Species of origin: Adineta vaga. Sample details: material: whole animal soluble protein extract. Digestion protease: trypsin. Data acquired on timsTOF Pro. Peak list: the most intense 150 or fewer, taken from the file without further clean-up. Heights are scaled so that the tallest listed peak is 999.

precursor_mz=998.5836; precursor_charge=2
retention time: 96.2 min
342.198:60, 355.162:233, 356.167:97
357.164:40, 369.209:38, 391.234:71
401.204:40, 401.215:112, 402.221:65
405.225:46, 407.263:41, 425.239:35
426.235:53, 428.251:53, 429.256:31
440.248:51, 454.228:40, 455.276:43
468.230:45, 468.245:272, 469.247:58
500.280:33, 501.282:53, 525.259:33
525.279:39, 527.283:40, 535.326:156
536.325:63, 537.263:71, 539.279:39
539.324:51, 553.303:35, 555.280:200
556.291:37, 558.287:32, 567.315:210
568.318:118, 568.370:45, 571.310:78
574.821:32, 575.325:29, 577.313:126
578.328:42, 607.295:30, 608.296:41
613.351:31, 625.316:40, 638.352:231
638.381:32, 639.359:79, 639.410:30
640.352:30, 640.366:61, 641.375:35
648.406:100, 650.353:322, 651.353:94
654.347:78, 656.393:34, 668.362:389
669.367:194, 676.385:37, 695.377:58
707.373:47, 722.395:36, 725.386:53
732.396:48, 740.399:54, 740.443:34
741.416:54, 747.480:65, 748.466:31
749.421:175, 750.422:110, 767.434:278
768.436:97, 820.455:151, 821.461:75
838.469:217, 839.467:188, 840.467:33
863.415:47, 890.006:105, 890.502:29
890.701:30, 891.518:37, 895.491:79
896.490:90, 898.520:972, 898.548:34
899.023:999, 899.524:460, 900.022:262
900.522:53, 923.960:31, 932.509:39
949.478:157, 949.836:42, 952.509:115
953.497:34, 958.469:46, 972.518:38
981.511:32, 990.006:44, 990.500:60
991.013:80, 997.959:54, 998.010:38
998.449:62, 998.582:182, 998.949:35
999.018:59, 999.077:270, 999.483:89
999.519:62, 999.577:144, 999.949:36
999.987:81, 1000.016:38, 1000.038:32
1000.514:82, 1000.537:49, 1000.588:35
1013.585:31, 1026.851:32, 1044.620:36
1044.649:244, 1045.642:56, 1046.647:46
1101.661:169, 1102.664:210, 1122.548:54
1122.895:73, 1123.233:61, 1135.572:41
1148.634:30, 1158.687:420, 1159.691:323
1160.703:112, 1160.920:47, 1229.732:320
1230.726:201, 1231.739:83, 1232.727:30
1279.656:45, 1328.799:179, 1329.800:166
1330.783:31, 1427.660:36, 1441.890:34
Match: SLPQEIVAGGPSLVIQFLK
How sure: 99%
Mods: none
Molecular formula: C93H154N22O26
Theoretical neutral mass: 1995.1405 Da
Precursor mass error: +6.1 ppm
Share of listed intensity explained: 71%
Backbone bonds with an ion: 12 of 18
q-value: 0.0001
Fragment matches: 355.162 = int. PQE; 356.167 = int. PQE iso1; 407.263 = y3; 426.235 = b4; 468.245 = int. LPQE; 469.247 = int. LPQE iso1; 527.283 = a5; 535.326 = y4; 536.325 = y4 iso1; 537.263 = b5-H2O; 555.280 = b5; 567.315 = int. PQEIV; 568.318 = int. PQEIV iso1; 638.352 = int. PQEIVA; 639.359 = int. PQEIVA iso1; 640.366 = a6; 641.375 = a6 iso1; 648.406 = y5; 650.353 = b6-H2O; 651.353 = b6-H2O iso1; 656.393 = y13-NH3(2+); 668.362 = b6; 669.367 = b6 iso1; 747.480 = y6; 749.421 = b7-H2O; 750.422 = b7-H2O iso1; 767.434 = b7; 768.436 = b7 iso1; 820.455 = b8-H2O; 821.461 = b8-H2O iso1; 838.469 = b8; 839.467 = b8 iso1; 840.467 = b8 iso2; 890.006 = y17-NH3(2+); 890.502 = y17-NH3(2+) iso1; 895.491 = b9; 896.490 = b9 iso1; 898.520 = y17(2+); 899.023 = y17(2+) iso1; 899.524 = y17(2+) iso2; 900.022 = y17(2+) iso3; 952.509 = b10; 998.582 = precursor(2+); 999.077 = precursor(2+) iso1; 999.577 = precursor(2+) iso2; 1044.649 = y9; 1101.661 = y10; 1102.664 = y10 iso1; 1158.687 = y11; 1159.691 = y11 iso1; 1160.703 = y11 iso2; 1229.732 = y12; 1230.726 = y12 iso1; 1231.739 = y12 iso2; 1328.799 = y13; 1329.800 = y13 iso1; 1441.890 = y14
Another precursor seems to contribute: VTIEGAEYWDSAASLMVR, 2+, precursor 999.49. Ions: 571.310 = b6; 676.385 = y6; 863.415 = b8; 949.478 = y9; 1427.660 = y12